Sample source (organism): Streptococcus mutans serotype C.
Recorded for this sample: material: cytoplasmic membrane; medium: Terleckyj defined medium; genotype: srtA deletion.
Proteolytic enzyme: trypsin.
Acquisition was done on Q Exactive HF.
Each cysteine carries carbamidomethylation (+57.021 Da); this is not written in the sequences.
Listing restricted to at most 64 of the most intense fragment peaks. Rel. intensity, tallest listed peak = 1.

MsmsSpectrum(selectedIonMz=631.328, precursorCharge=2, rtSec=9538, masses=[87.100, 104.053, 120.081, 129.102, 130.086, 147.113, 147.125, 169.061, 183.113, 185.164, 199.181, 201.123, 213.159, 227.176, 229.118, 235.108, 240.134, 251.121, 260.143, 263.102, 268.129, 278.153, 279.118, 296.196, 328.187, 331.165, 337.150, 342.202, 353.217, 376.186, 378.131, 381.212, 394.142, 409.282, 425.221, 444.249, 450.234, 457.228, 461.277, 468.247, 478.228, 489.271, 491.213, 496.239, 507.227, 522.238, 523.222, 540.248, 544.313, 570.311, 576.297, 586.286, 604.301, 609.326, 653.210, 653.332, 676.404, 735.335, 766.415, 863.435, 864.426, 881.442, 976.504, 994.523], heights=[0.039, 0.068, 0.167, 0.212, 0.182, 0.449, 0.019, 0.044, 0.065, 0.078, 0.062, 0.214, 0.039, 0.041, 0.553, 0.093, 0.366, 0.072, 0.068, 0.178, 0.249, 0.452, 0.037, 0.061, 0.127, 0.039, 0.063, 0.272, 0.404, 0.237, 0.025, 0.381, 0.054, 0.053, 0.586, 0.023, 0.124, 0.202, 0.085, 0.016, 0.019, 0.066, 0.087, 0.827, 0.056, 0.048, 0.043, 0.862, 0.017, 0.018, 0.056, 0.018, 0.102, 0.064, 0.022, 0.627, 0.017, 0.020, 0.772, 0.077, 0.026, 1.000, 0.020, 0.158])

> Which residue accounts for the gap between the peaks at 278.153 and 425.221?
The observed gap, 147.068, agrees with the residue mass of phenylalanine (F), 147.068.

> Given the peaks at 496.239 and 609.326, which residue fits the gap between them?
The separation is 113.087, consistent with leucine or isoleucine (L/I) at residue mass 113.084.

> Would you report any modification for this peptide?
Yes: cyclisation to pyroglutamate on the N-terminus.

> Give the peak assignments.
147.113 -> y1, 278.153 -> y2, 425.221 -> y3, 540.248 -> y4, 653.332 -> y5, 766.415 -> y6, 881.442 -> y7, 994.523 -> y8, 169.061 -> b2, 268.129 -> b3, 381.212 -> b4, 496.239 -> b5, 609.326 -> b6, 129.102 -> y1-18, 130.086 -> y1-17, 260.143 -> y2-18, 522.238 -> y4-18, 523.222 -> y4-17, 863.435 -> y7-18, 478.228 -> b5-18, 240.134 -> a3, 353.217 -> a4, 468.247 -> a5, 185.164 -> int(VL-28), 199.181 -> int(LI-28), 201.123 -> int(LD-28), 213.159 -> int(VL), 227.176 -> int(LI), 229.118 -> int(LD), 235.108 -> int(DF-28), 251.121 -> int(FM-28), 263.102 -> int(DF), 279.118 -> int(FM), 328.187 -> int(VLD), 342.202 -> int(LDL), 376.186 -> int(IDF), 394.142 -> int(DFM), 457.228 -> int(DLID), 489.271 -> int(LIDF), 507.227 -> int(IDFM), 104.053 -> immonium M, 120.081 -> immonium F

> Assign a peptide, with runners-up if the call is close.
(pyro)-QGVLDLIDFMK
Probability: 99%